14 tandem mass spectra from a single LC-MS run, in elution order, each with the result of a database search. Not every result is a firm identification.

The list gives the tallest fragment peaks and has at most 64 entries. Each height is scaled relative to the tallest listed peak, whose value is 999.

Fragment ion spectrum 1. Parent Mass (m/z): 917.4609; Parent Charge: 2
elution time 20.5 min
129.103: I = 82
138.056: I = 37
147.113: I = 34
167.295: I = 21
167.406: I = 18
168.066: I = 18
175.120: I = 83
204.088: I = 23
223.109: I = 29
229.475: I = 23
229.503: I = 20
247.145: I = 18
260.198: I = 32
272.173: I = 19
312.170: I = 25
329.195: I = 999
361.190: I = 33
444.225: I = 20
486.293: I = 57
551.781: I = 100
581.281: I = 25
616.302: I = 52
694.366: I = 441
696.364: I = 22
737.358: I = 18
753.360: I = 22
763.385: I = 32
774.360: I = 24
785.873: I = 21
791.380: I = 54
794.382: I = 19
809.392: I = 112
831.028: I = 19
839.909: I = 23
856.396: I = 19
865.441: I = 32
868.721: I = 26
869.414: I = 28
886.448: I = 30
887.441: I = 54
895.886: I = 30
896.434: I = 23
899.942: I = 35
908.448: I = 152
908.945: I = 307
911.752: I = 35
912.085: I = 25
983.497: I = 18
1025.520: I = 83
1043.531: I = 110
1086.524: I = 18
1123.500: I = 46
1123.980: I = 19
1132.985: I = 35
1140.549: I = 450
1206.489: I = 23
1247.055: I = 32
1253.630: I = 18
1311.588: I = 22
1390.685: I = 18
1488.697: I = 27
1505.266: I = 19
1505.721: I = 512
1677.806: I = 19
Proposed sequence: VFNLEEHRN[+0.9840]IHDGPR - very strong
Species: Equus caballus
Fragment annotation:
175.120 → y1
272.173 → y2
329.195 → y3
444.225 → y4
581.281 → y5
694.366 → y6
809.392 → y7
551.781 → y9++
616.302 → y10++
794.382 → y13++
247.145 → b2
361.190 → b3
869.414 → b7
1025.520 → b8
1140.549 → b9
1253.630 → b10
1390.685 → b11
1505.721 → b12
753.360 → b12++
312.170 → y3-NH3
791.380 → y7-H2O
785.873 → y13-NH3++
1488.697 → b12-NH3
908.448 → p-H2O++
908.945 → p-NH3++

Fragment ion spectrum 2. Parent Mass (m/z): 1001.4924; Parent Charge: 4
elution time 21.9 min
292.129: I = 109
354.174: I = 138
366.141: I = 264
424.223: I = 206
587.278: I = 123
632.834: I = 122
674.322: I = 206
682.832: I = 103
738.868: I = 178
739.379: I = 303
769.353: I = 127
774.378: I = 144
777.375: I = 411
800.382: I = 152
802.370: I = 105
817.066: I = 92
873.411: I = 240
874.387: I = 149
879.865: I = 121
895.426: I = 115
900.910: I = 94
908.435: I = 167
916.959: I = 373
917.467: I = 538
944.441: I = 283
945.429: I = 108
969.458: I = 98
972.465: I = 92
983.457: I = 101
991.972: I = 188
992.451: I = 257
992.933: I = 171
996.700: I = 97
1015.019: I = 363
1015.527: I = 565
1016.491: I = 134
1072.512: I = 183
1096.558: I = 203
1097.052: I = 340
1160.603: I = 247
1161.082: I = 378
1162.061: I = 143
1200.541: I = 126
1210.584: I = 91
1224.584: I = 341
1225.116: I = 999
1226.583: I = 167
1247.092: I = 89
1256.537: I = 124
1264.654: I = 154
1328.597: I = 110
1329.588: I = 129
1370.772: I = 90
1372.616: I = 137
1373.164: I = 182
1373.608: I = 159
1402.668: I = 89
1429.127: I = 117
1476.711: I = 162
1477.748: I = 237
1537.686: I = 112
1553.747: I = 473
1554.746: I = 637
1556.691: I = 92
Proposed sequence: RPQEQQQPPHHIPTSAPVYQ[+0.9840]QPQQQQAAQSYGGYK selected as M+1 - weak; else RPQEQQQPPHHIPTSAPVYQQ[+0.9840]PQQQQAAQSYGGYK selected as M+1 - very weak; else RPQEQQQPPHHIPTSAPVYQQPQQQQAAQSYGGYK selected as M+2 - very weak
The 1 Da shift has two readings: isotope or deamidation.
Species: Equus caballus
Fragment annotation (first sequence):
424.223 → y4
587.278 → y5
674.322 → y6
802.370 → y7
873.411 → y8
944.441 → y9
1072.512 → y10
1200.541 → y11
1328.597 → y12
1553.747 → y14
777.375 → y14++
895.426 → b7
1226.583 → b10
738.868 → b12++
916.959 → b16++
1015.019 → b18++
1096.558 → b19++
1161.082 → b20++
774.378 → b20+++
1225.116 → b21++
817.066 → b21+++
908.435 → b16-NH3++
354.174 → internal QQP
917.467 → b16++ M+1
1015.527 → b18++ M+1
1097.052 → b19++ M+1
1554.746 → y14 M+1

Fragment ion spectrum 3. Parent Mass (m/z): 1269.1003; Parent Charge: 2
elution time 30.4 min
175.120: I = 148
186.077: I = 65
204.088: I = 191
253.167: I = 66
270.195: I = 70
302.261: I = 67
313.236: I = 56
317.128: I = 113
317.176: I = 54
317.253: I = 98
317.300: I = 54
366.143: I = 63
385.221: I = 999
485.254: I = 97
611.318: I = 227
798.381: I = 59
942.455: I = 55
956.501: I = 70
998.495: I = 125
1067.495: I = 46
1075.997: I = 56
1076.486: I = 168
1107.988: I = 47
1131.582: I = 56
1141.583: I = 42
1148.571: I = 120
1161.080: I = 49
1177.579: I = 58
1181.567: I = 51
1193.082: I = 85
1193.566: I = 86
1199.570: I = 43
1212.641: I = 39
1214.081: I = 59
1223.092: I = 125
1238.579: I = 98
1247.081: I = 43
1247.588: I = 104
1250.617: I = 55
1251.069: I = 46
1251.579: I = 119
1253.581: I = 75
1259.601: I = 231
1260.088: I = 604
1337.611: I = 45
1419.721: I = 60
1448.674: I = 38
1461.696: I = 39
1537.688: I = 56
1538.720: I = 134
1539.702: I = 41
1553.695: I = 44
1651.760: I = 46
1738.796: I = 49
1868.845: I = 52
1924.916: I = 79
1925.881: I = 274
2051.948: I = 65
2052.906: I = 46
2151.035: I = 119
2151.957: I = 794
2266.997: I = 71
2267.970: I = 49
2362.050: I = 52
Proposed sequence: LRDPEGPFAGC[+57.0215]HAELSPSEYFR selected as M+2 - strong
Species: Equus caballus
Fragment annotation:
175.120 → y1
485.254 → y3
798.381 → y6
998.495 → y8
1075.997 → y19++
270.195 → b2
385.221 → b3
611.318 → b5
1337.611 → b12
1537.688 → b14
1181.567 → y10-NH3
253.167 → b2-NH3
1259.601 → p-NH3++

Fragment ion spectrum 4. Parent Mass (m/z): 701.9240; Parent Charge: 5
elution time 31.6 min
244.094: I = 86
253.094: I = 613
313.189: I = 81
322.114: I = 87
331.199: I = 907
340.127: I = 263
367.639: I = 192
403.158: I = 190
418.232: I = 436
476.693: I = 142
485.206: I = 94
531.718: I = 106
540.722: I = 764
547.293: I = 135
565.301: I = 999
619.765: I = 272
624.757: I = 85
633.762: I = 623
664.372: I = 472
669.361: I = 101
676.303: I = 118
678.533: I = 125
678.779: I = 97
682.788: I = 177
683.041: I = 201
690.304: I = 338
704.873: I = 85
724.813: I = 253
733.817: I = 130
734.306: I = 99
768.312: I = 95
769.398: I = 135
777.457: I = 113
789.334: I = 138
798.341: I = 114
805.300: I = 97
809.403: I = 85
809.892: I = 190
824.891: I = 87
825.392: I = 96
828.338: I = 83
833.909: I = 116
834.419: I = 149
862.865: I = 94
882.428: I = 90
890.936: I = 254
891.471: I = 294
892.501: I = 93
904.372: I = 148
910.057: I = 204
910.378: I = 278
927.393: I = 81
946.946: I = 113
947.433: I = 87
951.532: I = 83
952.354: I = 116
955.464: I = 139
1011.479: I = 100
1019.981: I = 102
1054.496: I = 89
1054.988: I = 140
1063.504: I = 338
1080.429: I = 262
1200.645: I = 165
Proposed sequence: DHSPC[+57.0215]HAFQWLSEENEEAHHTANLVFSPSK selected as M+1 - very strong
Species: Equus caballus
Fragment annotation:
331.199 → y3
418.232 → y4
565.301 → y5
664.372 → y6
777.457 → y7
1200.645 → y11
669.361 → y12++
704.873 → y13++
769.398 → y14++
833.909 → y15++
890.936 → y16++
955.464 → y17++
1019.981 → y18++
1063.504 → y19++
253.094 → b2
340.127 → b3
367.639 → b6++
805.300 → b7
403.158 → b7++
476.693 → b8++
1080.429 → b9
540.722 → b9++
633.762 → b10++
690.304 → b11++
733.817 → b12++
798.341 → b13++
862.865 → b14++
910.057 → b23+++
313.189 → y3-H2O
547.293 → y5-H2O
882.428 → y16-NH3++
946.946 → y17-NH3++
1011.479 → y18-NH3++
1054.496 → y19-H2O++
1054.988 → y19-NH3++
322.114 → b3-H2O
531.718 → b9-H2O++
624.757 → b10-H2O++
724.813 → b12-H2O++
789.334 → b13-H2O++
244.094 → internal EN

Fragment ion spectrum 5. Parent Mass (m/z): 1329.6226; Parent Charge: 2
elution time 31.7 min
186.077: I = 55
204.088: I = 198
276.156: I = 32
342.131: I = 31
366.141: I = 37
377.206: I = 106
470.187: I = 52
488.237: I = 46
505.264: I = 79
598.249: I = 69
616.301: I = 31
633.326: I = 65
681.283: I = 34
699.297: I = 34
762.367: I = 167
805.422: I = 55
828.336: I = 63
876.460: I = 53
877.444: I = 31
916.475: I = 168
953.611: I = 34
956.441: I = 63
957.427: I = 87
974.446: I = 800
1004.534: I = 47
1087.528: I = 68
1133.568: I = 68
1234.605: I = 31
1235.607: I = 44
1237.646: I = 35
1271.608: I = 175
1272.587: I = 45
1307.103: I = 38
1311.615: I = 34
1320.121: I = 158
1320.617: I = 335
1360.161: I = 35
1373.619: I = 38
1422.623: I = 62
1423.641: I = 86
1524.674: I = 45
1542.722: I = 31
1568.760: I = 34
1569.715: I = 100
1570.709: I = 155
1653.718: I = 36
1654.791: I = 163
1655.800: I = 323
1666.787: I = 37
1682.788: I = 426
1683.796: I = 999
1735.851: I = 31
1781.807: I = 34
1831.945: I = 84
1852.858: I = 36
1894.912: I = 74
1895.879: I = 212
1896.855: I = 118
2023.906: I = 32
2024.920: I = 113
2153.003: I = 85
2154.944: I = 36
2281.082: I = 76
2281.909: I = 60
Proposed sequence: DRVTGLYAQEC[+57.0215]EFIPDEQQTEK selected as M+2 - very strong
Fragment annotation:
276.156 → y2
377.206 → y3
505.264 → y4
633.326 → y5
762.367 → y6
974.446 → y8
1087.528 → y9
1234.605 → y10
805.422 → b7
876.460 → b8
1004.534 → b9
1133.568 → b10
1422.623 → b12
1569.715 → b13
1682.788 → b14
2023.906 → b17
488.237 → y4-NH3
616.301 → y5-NH3
956.441 → y8-H2O
957.427 → y8-NH3
1654.791 → a14
1320.121 → p-NH3++
342.131 → internal PDE
470.187 → internal PDEQ
598.249 → internal PDEQQ
699.297 → internal PDEQQT
1235.607 → y10 M+1
1320.617 → p-NH3++ M+1
1570.709 → b13 M+1
1655.800 → a14 M+1
1683.796 → b14 M+1
2024.920 → b17 M+1

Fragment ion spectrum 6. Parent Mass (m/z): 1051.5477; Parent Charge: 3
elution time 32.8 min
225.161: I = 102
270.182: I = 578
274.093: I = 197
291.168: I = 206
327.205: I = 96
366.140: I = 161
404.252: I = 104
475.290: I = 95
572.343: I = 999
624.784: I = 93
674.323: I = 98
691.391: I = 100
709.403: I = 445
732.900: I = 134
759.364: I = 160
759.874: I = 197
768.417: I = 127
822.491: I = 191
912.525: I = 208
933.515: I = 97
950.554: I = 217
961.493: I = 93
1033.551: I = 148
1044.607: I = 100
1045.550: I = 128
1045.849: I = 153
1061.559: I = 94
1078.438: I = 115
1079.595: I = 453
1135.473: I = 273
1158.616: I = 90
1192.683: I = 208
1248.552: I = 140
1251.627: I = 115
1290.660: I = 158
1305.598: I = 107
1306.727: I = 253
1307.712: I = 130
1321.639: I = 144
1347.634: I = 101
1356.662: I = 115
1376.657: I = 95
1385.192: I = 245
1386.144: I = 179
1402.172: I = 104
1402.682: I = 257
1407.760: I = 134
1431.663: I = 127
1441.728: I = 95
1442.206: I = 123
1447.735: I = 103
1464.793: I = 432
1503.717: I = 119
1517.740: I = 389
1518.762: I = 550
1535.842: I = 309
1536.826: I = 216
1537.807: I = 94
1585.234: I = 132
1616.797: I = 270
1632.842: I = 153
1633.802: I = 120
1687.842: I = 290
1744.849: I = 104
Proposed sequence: GIVLGPIHENQEDDVAGTNLEQIHPALGSK selected as M+1 - very strong
Species: Equus caballus
Fragment annotation:
291.168 → y3
404.252 → y4
475.290 → y5
572.343 → y6
709.403 → y7
822.491 → y8
950.554 → y9
1079.595 → y10
1192.683 → y11
1306.727 → y12
1407.760 → y13
1464.793 → y14
732.900 → y14++
1535.842 → y15
768.417 → y15++
1251.627 → y23++
1356.662 → y25++
1385.192 → y26++
1441.728 → y27++
961.493 → y27+++
270.182 → b3
1158.616 → b11
1402.682 → b13
1517.740 → b14
759.364 → b14++
1616.797 → b15
1687.842 → b16
1744.849 → b17
1290.660 → b24++
691.391 → y7-H2O
933.515 → y9-NH3
1061.559 → y10-H2O
1447.735 → y14-NH3
1376.657 → y26-NH3++
1045.550 → p-NH3+++

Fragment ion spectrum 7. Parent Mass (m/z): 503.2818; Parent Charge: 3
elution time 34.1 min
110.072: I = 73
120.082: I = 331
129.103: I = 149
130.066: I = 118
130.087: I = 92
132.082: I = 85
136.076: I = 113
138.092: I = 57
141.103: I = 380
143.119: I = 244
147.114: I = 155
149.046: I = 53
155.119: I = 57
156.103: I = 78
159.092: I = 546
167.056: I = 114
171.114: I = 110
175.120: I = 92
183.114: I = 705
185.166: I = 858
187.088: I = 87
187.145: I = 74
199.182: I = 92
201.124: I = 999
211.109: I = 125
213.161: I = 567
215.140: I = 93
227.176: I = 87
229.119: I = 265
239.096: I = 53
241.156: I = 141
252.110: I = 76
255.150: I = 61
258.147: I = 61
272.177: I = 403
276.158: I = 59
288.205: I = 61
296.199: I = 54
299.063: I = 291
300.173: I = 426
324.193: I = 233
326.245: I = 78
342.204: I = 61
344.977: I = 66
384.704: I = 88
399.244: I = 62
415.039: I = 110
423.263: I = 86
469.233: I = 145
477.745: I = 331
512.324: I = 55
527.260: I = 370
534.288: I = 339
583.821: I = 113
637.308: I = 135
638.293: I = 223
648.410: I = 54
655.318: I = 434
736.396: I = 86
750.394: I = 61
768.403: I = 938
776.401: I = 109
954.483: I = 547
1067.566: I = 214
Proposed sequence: EVLVLWLQGH[+57.0215]EK - moderate
Fragment annotation:
147.114 → y1
276.158 → y2
527.260 → y4
655.318 → y5
768.403 → y6
384.704 → y6++
954.483 → y7
477.745 → y7++
1067.566 → y8
534.288 → y8++
583.821 → y9++
229.119 → b2
342.204 → b3
129.103 → y1-H2O
130.087 → y1-NH3
258.147 → y2-H2O
637.308 → y5-H2O
638.293 → y5-NH3
750.394 → y6-H2O
469.233 → y7-NH3++
211.109 → b2-H2O
324.193 → b3-H2O
423.263 → b4-H2O
201.124 → a2
185.166 → internal VL-CO
213.161 → internal VL
252.110 → internal GH[+57.0215]
272.177 → internal LW-CO
300.173 → internal LW
326.245 → internal LVL
512.324 → internal LVLW
110.072 → imm H
159.092 → imm W

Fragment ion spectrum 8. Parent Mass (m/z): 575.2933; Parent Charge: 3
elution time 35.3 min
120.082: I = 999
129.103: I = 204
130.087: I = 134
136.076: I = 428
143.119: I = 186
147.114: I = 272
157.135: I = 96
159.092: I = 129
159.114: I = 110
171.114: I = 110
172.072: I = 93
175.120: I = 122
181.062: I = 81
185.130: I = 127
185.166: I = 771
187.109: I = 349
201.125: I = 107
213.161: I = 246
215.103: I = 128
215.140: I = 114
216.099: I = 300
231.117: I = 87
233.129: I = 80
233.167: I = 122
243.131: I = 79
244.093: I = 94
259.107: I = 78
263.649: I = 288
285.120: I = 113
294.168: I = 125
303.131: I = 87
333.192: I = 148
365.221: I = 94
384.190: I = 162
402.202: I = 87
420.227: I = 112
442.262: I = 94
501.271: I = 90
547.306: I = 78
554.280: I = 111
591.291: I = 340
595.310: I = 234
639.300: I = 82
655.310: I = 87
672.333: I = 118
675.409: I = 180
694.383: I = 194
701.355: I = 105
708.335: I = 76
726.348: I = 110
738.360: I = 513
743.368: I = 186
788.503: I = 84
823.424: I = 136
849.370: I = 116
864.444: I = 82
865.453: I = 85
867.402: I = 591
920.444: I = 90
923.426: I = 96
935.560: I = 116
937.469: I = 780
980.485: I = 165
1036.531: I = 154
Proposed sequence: SQSVVGNALEFGNSWK selected as M+1 - very strong
Fragment annotation:
147.114 → y1
333.192 → y2
420.227 → y3
591.291 → y5
738.360 → y6
867.402 → y7
980.485 → y8
216.099 → b2
303.131 → b3
402.202 → b4
501.271 → b5
672.333 → b7
743.368 → b8
129.103 → y1-H2O
130.087 → y1-NH3
285.120 → b3-H2O
384.190 → b4-H2O
655.310 → b7-NH3
726.348 → b8-NH3
259.107 → internal GNS
120.082 → imm F
159.092 → imm W

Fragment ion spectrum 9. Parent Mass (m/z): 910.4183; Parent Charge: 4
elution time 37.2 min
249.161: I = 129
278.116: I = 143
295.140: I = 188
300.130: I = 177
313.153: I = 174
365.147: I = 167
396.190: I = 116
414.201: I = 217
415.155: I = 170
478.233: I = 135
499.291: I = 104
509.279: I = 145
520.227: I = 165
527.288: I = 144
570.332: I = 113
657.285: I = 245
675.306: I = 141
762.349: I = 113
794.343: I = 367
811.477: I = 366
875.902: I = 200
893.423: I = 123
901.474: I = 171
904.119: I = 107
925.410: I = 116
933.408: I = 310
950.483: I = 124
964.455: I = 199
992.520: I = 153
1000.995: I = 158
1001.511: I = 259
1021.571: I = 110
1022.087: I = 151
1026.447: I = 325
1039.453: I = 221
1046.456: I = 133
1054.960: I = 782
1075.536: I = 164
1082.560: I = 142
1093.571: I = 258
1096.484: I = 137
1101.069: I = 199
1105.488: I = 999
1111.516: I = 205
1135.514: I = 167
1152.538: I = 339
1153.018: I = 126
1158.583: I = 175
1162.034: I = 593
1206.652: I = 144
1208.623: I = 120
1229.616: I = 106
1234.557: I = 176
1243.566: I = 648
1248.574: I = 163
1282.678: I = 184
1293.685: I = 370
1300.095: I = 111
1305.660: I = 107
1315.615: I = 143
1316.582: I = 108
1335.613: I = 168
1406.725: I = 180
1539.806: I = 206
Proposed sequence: NNADFLSYNIYLTGWDESQASHFAVHHDEEK selected as M+1 - very strong
Fragment annotation:
520.227 → y4
657.285 → y5
794.343 → y6
893.423 → y7
964.455 → y8
1111.516 → y9
1248.574 → y10
1335.613 → y11
875.902 → y15++
933.408 → y16++
1026.447 → y17++
1054.960 → y18++
1105.488 → y19++
1162.034 → y20++
1243.566 → y21++
1300.095 → y22++
300.130 → b3
415.155 → b4
675.306 → b6
762.349 → b7
925.410 → b8
1039.453 → b9
1152.538 → b10
1315.615 → b11
1046.456 → y18-NH3++
1096.484 → y19-H2O++
1153.018 → y20-H2O++
1234.557 → y21-H2O++
1135.514 → b10-NH3
278.116 → internal YN
365.147 → internal SYN
478.233 → internal LSYN

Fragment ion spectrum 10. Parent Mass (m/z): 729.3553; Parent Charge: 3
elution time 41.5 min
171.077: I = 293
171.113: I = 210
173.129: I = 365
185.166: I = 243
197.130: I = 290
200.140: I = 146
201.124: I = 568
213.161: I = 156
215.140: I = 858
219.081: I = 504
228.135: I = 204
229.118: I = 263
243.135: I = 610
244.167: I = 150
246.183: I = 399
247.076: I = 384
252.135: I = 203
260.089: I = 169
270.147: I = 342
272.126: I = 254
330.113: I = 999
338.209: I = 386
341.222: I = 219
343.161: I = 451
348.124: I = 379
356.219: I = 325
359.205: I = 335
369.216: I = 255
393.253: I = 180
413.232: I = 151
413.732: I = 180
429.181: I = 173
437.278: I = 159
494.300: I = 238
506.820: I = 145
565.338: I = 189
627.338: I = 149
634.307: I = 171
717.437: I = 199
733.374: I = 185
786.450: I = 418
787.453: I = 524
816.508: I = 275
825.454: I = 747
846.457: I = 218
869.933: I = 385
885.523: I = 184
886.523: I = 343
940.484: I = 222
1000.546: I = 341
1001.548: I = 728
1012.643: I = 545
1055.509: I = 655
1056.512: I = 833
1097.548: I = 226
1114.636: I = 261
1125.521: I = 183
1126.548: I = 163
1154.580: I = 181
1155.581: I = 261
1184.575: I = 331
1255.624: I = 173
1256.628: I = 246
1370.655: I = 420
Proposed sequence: DMTVPTAVWSGGHDWLADVK selected as M+1 - strong
Species: Equus caballus
Fragment annotation:
246.183 → y2
1097.548 → y10
1184.575 → y11
1370.655 → y12
869.933 → y16++
247.076 → b2
348.124 → b3
330.113 → b3-H2O
429.181 → b4-H2O
219.081 → a2
252.135 → internal PTA-H2O
270.147 → internal PTA
369.216 → internal VPTA

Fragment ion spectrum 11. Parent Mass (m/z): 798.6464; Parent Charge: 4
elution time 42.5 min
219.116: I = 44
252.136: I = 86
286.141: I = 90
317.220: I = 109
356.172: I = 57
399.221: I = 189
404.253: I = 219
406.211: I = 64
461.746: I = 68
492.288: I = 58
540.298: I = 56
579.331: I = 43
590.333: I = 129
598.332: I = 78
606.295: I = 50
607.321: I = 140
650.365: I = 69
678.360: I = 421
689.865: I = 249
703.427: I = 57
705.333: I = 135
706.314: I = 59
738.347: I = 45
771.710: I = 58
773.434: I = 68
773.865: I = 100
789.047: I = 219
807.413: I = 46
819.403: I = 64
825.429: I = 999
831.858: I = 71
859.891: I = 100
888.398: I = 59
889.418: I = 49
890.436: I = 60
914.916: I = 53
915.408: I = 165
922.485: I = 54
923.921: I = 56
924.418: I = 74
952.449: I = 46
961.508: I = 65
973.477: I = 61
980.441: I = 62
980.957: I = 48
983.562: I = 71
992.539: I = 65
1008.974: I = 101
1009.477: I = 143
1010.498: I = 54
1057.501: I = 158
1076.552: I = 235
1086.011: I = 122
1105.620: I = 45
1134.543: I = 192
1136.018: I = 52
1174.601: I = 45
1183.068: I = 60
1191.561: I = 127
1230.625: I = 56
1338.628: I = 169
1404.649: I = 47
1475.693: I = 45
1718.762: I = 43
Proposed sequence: DGLLAHAFPPGPGIQGDAHFDDEELWSLGK selected as M+2 - very strong
Fragment annotation:
317.220 → y3
404.253 → y4
590.333 → y5
703.427 → y6
961.508 → y8
1191.561 → y10
1338.628 → y11
1475.693 → y12
738.347 → y12++
773.865 → y13++
1718.762 → y15
859.891 → y15++
923.921 → y16++
1008.974 → y18++
1086.011 → y20++
1134.543 → y21++
1183.068 → y22++
789.047 → y22+++
286.141 → b3
399.221 → b4
607.321 → b6
678.360 → b7
825.429 → b8
922.485 → b9
461.746 → b9++
1076.552 → b11
1230.625 → b13
1057.501 → b21++
914.916 → y16-H2O++
915.408 → y16-NH3++
807.413 → b8-H2O
579.331 → a6
650.365 → a7
252.136 → internal PPG
356.172 → internal HAF
406.211 → internal PPGPG
924.418 → y16++ M+1
1009.477 → y18++ M+1

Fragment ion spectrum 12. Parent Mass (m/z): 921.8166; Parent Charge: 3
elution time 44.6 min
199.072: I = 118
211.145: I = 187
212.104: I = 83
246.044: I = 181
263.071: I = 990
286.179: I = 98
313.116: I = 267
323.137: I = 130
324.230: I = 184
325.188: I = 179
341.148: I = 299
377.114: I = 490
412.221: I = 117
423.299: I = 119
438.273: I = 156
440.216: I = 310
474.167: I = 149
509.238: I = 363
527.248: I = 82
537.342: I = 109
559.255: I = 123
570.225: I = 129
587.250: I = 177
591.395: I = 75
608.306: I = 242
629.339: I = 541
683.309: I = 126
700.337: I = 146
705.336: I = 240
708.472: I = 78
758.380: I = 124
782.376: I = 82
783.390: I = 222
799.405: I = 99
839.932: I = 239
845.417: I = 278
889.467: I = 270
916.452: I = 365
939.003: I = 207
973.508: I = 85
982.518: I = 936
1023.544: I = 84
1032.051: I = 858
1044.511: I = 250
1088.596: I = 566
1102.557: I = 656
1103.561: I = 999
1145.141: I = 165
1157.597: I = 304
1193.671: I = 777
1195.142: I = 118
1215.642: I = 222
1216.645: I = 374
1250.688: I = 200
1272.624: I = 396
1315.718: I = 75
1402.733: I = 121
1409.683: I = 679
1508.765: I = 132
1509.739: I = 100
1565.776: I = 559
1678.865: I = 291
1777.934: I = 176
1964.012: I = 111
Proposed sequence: DM[+15.9949]NPLLVSVVLGVHDLQASEPTQQR selected as M+1 - very strong
Species: Equus caballus
Fragment annotation:
629.339 → y5
758.380 → y6
845.417 → y7
916.452 → y8
1044.511 → y9
1157.597 → y10
1272.624 → y11
1409.683 → y12
1508.765 → y13
1565.776 → y14
783.390 → y14++
1678.865 → y15
839.932 → y15++
1777.934 → y16
889.467 → y16++
939.003 → y17++
1964.012 → y18
982.518 → y18++
1032.051 → y19++
1088.596 → y20++
1145.141 → y21++
1193.671 → y22++
1250.688 → y23++
263.071 → b2
377.114 → b3
474.167 → b4
587.250 → b5
700.337 → b6
799.405 → b7
973.508 → y18-H2O++
1023.544 → y19-NH3++
199.072 → b2-CH4SO
313.116 → b3-CH4SO
570.225 → b5-NH3
683.309 → b6-NH3
782.376 → b7-NH3
559.255 → a5
211.145 → internal PL
212.104 → internal NP
286.179 → internal VSV
324.230 → internal PLL
325.188 → internal NPL
423.299 → internal PLLV
438.273 → internal NPLL

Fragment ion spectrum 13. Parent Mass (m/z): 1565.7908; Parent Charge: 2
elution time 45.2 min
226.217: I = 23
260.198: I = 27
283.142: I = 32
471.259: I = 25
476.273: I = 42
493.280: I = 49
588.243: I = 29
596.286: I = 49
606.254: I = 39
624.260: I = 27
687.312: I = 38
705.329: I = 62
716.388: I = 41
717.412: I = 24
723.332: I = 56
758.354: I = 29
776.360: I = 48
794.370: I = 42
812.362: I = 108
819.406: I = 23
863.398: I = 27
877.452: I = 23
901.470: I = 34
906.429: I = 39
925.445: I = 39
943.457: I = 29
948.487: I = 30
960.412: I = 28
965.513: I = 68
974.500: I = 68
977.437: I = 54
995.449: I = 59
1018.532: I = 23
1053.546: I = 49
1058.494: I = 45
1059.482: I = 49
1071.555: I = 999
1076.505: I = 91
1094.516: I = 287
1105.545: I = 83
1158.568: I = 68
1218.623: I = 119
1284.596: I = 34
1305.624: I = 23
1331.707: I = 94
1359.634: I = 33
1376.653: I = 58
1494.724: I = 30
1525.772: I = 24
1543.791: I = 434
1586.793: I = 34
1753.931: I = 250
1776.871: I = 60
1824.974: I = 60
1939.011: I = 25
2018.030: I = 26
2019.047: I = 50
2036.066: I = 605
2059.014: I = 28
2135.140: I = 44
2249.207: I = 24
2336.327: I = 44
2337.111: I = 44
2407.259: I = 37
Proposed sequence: TSSGGSFVASNVPNAPIPDLFPPC[+57.0215]QITDLK selected as M+1 - very strong
Fragment annotation:
260.198 → y2
476.273 → y4
717.412 → y6
877.452 → y7
974.500 → y8
1071.555 → y9
1218.623 → y10
1331.707 → y11
1543.791 → y13
1753.931 → y15
1824.974 → y16
1939.011 → y17
2036.066 → y18
1018.532 → y18++
2135.140 → y19
2249.207 → y20
2407.259 → y22
624.260 → b7
723.332 → b8
794.370 → b9
995.449 → b11
1094.516 → b12
1305.624 → b14
1376.653 → b15
1586.793 → b17
2059.014 → b21
1053.546 → y9-H2O
1525.772 → y13-H2O
2018.030 → y18-H2O
2019.047 → y18-NH3
606.254 → b7-H2O
705.329 → b8-H2O
776.360 → b9-H2O
863.398 → b10-H2O
977.437 → b11-H2O
1076.505 → b12-H2O
1359.634 → b15-NH3
283.142 → internal PNA
493.280 → internal PNAPI
596.286 → internal PPC[+57.0215]QI

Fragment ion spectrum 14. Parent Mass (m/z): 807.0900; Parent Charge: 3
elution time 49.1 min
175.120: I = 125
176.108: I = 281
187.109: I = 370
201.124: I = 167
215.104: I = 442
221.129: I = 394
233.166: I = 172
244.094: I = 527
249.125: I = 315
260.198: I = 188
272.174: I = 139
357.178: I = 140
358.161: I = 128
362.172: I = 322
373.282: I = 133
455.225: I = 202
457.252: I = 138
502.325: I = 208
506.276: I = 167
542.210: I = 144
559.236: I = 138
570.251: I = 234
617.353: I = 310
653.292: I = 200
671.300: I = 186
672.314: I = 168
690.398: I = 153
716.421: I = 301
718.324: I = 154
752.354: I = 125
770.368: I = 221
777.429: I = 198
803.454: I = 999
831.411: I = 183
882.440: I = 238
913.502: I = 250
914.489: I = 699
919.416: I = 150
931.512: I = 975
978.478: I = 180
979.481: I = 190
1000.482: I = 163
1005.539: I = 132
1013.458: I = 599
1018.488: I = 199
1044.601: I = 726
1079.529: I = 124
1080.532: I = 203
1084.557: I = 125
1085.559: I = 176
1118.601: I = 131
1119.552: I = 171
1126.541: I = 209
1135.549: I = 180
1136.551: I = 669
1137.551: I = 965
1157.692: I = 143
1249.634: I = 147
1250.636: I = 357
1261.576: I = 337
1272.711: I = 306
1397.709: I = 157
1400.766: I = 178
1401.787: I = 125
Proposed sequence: FTPASAQDTVQDLIQSVDELLK selected as M+1 - very strong
Species: Equus caballus
Fragment annotation:
260.198 → y2
373.282 → y3
502.325 → y4
617.353 → y5
716.421 → y6
803.454 → y7
931.512 → y8
1044.601 → y9
1157.692 → y10
1272.711 → y11
1400.766 → y12
249.125 → b2
919.416 → b9
1018.488 → b10
1261.576 → b12
913.502 → y8-H2O
914.489 → y8-NH3
457.252 → y8-H2O++
1000.482 → b10-H2O
221.129 → a2
187.109 → internal SV
201.124 → internal TV
215.104 → internal VD
244.094 → internal QD
357.178 → internal QDL
358.161 → internal DEL
455.225 → internal PASAQ
570.251 → internal PASAQD

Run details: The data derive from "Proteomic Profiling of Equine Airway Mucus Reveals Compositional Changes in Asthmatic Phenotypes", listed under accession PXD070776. The sample was taken from Equus caballus. Recorded for this sample: material: airway mucus from bronchoalveolar lavage fluid; extract: Alcian Blue precipitated mucus pellet, FASP tryptic digest. The peptides come from proteins digested with trypsin. Setup: Q Exactive HF, HCD.